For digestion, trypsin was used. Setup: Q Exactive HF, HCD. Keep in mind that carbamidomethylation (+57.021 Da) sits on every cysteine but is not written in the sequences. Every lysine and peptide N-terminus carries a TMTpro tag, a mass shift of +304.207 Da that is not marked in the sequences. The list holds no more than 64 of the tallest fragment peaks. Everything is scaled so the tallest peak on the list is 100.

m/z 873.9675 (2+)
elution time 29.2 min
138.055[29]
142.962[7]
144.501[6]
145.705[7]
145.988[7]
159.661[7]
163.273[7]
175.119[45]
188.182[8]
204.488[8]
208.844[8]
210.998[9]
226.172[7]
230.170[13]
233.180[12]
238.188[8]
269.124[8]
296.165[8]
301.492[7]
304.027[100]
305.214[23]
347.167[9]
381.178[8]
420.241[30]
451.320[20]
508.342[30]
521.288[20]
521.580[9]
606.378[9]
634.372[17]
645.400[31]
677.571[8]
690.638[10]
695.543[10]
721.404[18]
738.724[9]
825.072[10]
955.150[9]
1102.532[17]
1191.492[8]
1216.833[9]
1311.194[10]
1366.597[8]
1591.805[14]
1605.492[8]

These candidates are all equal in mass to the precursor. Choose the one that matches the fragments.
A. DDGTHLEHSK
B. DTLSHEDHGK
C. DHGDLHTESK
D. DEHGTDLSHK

B, that is, DTLSHEDHGK.

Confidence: 99%
Ion assignments: 305.214 -> intact tag | 420.241 -> b1 | 451.320 -> y1 | 508.342 -> y2 | 521.288 -> b2 | 606.378 -> a3 | 634.372 -> b3 | 645.400 -> y3 | 721.404 -> b4 | 1102.532 -> b7